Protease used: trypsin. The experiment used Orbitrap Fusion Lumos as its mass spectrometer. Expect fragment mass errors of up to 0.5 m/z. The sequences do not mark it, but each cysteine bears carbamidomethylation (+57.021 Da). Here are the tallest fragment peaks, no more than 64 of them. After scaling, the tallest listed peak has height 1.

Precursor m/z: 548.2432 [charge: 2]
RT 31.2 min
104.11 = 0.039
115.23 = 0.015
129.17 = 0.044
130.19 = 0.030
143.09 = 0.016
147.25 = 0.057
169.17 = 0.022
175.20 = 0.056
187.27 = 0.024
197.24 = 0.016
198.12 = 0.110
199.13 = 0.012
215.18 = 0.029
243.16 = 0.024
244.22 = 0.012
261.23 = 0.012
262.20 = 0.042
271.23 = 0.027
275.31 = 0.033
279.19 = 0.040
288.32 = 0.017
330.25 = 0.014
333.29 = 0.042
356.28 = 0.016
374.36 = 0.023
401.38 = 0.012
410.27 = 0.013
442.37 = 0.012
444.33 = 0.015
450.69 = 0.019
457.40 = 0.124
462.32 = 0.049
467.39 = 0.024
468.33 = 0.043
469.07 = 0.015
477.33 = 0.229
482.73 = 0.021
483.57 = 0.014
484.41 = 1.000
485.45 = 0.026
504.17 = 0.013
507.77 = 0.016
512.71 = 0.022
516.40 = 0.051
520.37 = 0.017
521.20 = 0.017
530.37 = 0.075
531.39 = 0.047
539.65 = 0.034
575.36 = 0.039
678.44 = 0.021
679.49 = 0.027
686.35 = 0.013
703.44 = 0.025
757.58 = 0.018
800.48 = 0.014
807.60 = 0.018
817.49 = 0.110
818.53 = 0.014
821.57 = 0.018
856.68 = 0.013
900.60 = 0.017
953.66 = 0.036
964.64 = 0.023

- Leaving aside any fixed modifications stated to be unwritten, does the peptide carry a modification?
  Yes. The peptide carries the following: oxidation on M2.

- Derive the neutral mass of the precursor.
  Neutral mass = 2 × (m/z − 1.00728) = 1094.472 Da.

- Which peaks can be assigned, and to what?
  y(1) +K at 147.25, y(2) +D at 262.20, y(3) +A at 333.29, y(4) +E at 462.32, y(5) +I at 575.36, y(6) +Q at 703.44, y(7) +N at 817.49, y(8) +M(ox) at 964.64, b(2) +MM(ox) at 279.19, y(1)-18 at 129.17, y(7) isotope at 818.53

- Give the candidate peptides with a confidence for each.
  1. MM(ox)NQIEADK	0.95

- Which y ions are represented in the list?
  y1, y2, y3, y4, y5, y6, y7 and y8.

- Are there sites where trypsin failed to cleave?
  No missed sites.